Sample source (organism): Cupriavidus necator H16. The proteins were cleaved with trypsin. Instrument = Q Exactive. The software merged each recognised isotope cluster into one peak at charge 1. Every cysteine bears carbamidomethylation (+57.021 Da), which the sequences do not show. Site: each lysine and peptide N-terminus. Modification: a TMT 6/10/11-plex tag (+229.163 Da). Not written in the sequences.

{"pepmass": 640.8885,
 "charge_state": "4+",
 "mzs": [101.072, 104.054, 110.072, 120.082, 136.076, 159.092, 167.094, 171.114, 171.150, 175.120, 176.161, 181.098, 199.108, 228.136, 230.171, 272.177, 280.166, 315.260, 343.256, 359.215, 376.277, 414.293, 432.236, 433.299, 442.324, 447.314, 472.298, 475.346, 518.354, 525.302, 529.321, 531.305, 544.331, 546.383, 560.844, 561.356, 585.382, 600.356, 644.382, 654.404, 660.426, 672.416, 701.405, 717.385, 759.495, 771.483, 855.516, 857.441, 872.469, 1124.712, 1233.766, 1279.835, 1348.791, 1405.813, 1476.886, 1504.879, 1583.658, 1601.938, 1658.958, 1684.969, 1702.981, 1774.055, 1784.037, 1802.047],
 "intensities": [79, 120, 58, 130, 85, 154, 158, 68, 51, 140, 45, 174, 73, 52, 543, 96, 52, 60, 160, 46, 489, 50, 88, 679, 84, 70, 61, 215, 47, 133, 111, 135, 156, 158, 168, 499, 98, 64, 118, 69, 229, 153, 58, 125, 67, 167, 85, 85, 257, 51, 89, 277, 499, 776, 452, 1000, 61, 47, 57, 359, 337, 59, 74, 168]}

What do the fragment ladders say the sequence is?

A neutral mass of 2559.525 Da follows from the precursor at m/z 640.8885 with charge 4+.

We read the y series from the C-terminus, starting from water plus a proton (19.018):
y1 376.277: +357.259 = K(+229.16)
y2 433.299: +57.022 = G
y3 561.356: +128.057 = Q
y4 660.426: +99.070 = V
y5 759.495: +99.069 = V
Last y ion to MH+: 1801.04 = unidentified residues

Here is the b series, read from the N-terminus and starting from a proton (1.007):
b1 343.256: +342.249 = L/I with the terminal +229.16
b2 414.293: +71.037 = A
b3 529.321: +115.028 = D
b4 600.356: +71.035 = A
b(n) 1233.766: +633.410 = unidentified residues
b(n) 1348.791: +115.025 = D
b(n) 1405.813: +57.022 = G
b(n) 1504.879: +99.066 = V
b(n) 1601.938: +97.059 = P
b(n) 1702.981: +101.043 = T
b(n) 1802.047: +99.066 = V

What the steps support is LADA{633.410}DGVPTVVVQGK; they leave the rest open. Leu and Ile weigh the same, so both are written L.

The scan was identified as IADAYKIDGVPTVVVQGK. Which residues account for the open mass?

633.410 Da is YK[TMT6plex]I, whose residues add up to 633.405.
The whole peptide comes to 2559.524 Da, against 2559.525 measured.

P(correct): 99%
Assignments: y1 at 376.277; y2 at 433.299; y3 at 561.356; y4 at 660.426; y5 at 759.495; y14+++ at 654.404; b1 at 343.256; b2 at 414.293; b3 at 529.321; b4 at 600.356; b6++ at 560.844; b7 at 1233.766; b8 at 1348.791; b9 at 1405.813; b10 at 1504.879; b11 at 1601.938; b12 at 1702.981; b13 at 1802.047; y3-NH3 at 544.331; b12-H2O at 1684.969; b13-H2O at 1784.037; a1 at 315.260; a10 at 1476.886; a13 at 1774.055; internal PT-CO at 171.114; internal PT-H2O at 181.098; internal PT at 199.108; internal VQ at 228.136; immonium Q at 101.072; immonium Y at 136.076; whole tag at 230.171